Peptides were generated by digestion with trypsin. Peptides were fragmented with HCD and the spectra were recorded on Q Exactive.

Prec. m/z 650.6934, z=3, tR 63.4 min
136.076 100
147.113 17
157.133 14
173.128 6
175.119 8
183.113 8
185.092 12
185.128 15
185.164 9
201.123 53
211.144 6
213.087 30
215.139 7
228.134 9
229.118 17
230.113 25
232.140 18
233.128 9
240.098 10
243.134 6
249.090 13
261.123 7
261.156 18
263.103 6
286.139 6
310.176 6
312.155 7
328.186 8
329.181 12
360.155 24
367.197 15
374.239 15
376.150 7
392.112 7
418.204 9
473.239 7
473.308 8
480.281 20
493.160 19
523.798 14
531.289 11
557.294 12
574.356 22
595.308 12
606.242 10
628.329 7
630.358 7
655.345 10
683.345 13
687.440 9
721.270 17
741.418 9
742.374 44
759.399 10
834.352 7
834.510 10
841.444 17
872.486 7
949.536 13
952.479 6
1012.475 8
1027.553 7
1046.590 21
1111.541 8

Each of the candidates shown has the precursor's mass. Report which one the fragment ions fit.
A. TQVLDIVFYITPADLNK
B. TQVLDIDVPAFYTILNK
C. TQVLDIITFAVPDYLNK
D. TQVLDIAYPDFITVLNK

Choose D, TQVLDIAYPDFITVLNK. Matched b and y fragment ions: 6 for A, 6 for B, 6 for C and 14 for D.

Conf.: confident
Assignments:
136.076  imm(Y)
147.113  y1
213.087  b2-NH3
230.113  b2
261.156  y2
312.155  b3-NH3
328.186  VLD internal
329.181  b3
360.155  PDF internal
374.239  y3
376.150  YPD internal
473.239  PDFI internal
473.308  y4
523.798  y9++
557.294  b5
574.356  y5
687.440  y6
741.418  b7
834.510  y7
949.536  y8
1046.590  y9